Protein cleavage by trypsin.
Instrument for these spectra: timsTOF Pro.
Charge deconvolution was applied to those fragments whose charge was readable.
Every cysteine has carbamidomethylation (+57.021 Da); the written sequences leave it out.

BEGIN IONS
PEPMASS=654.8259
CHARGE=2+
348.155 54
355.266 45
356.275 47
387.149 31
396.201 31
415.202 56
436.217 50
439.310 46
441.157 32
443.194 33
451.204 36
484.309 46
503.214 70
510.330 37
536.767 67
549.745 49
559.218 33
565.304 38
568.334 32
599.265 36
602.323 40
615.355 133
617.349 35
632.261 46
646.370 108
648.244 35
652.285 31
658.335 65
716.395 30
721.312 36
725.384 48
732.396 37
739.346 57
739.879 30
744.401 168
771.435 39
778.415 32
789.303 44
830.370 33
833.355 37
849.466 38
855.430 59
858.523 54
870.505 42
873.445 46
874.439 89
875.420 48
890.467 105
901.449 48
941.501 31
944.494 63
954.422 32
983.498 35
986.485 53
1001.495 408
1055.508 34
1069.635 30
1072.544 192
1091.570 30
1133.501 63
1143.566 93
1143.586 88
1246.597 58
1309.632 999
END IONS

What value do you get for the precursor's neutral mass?
(m/z − 1.00728) × 2 = 1307.637 Da.

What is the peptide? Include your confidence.
* KLLEMEEQAAF - 99%

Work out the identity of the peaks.
355.27  b3
387.15  internal EEQ
436.22  y4
484.31  b4
503.21  internal LEME
536.77  b9^2
615.36  b5
716.40  a6
744.40  b6
855.43  b7-18
873.45  b7
983.50  b8-18
1001.50  b8
1055.51  b9-17
1072.54  b9
1143.57  b10

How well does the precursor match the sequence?
Error -4.5 ppm vs. calculated m/z 654.8288.

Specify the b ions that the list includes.
b3, b4, b5, b6, b7, b8, b9 and b10.

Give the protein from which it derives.
Amine oxidase [copper-containing] 3 (AOC3, Q16853), residues 567 to 577.